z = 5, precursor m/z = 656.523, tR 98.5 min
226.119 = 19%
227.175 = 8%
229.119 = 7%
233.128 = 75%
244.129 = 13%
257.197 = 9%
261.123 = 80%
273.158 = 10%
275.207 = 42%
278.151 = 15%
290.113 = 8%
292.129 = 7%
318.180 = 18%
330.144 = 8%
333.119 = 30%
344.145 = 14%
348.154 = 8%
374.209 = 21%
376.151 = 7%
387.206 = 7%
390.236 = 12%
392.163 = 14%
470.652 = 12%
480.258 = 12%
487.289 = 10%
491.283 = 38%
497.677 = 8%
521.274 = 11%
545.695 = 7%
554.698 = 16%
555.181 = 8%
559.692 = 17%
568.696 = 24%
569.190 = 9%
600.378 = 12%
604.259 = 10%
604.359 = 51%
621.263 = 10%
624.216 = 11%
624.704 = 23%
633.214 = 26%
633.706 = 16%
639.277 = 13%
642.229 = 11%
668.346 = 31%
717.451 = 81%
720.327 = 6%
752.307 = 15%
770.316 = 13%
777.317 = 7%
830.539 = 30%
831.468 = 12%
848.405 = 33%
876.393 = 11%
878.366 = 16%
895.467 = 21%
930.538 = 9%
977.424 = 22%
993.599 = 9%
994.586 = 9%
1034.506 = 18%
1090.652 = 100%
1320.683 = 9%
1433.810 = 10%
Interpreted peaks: y2 at 275.207, y3 at 390.236, y4 at 491.283, y6 at 717.451, y7 at 830.539, y8 at 993.599, y9 at 1090.652, b3 at 292.129, b6 at 639.277, b7 at 770.316, y2-H2O at 257.197, b6-H2O at 621.263, b7-H2O at 752.307, int(SPY-H2O) at 330.144, int(LDD) at 344.145, int(SPY) at 348.154, int(PYI) at 374.209, int(DPY) at 376.151, int(PYM) at 392.163, int(PYIL) at 487.289, int(PYILI) at 600.378
Peptide candidates:
  GYASPYMVTDSDKMEAVLDDPYILITDKK - 0.90
Molecular formula: C146H228N32O49S2
Share of listed intensity explained: 38%
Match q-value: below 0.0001
Precursor neutral mass: 3277.579 Da
Stretches of unproven order: G1-A3, S4-Y6, V8-D20

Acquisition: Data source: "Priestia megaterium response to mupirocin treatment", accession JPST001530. Taxonomy: Priestia megaterium NBRC 15308 = ATCC 14581. The sample: strain: NBRC 15308 (ATCC 14581). Protein digestion was performed with trypsin. Run on Q Exactive.